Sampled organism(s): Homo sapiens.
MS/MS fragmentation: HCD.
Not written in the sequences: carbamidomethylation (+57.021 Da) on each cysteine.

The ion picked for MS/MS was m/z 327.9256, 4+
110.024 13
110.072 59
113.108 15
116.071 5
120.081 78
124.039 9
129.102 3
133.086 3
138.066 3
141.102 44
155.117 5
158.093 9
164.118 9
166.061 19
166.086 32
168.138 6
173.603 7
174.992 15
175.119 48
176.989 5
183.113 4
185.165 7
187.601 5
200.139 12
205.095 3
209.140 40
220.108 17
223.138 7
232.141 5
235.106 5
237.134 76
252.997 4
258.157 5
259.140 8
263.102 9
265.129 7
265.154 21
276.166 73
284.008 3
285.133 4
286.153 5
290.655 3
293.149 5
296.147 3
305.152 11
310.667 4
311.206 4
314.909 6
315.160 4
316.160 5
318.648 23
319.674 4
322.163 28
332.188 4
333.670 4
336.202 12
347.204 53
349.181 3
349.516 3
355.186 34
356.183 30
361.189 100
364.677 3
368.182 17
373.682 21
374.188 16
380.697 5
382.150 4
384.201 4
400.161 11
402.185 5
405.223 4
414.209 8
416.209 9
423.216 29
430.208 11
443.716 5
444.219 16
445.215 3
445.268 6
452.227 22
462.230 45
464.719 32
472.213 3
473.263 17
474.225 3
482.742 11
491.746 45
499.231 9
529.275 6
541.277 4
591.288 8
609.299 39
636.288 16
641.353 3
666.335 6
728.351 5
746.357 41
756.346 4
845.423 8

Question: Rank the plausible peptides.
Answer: NIVHVHFDATR - confident

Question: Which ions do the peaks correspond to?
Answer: 110.072 imm. H, 120.081 imm. F, 158.093 y1-NH3, 175.119 y1, 200.139 a2, 209.140 internal-VH-CO, 235.106 internal-FD-CO, 237.134 internal-VH, 258.157 y2-H2O, 259.140 y2-NH3, 263.102 internal-FD, 276.166 y2, 285.133 internal-HF, 296.147 y5-H2O^2, 305.152 y5^2, 336.202 internal-VHV, 347.204 y3, 361.189 y9^3, 364.677 y6-H2O^2, 373.682 y6^2, 384.201 internal-VHF, 400.161 internal-HFD, 414.209 y7-H2O^2, 423.216 y7^2, 444.219 y4-H2O, 462.230 y4, 473.263 internal-VHVH, 482.742 y8-H2O^2, 491.746 y8^2, 499.231 internal-VHFD, 541.277 y9^2, 591.288 y5-H2O, 609.299 y5, 728.351 y6-H2O, 746.357 y6, 845.423 y7

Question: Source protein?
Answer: WD repeat and FYVE domain-containing protein 2 (WDFY2, Q96P53), residues 368 to 378.

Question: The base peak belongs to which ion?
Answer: The annotation at m/z 361.189 is y9^3, which stands for the last 9 residues (VHVHFDATR), charge 3+.

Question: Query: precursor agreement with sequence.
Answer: The computed m/z is 327.9256; the error is therefore -0.1 ppm.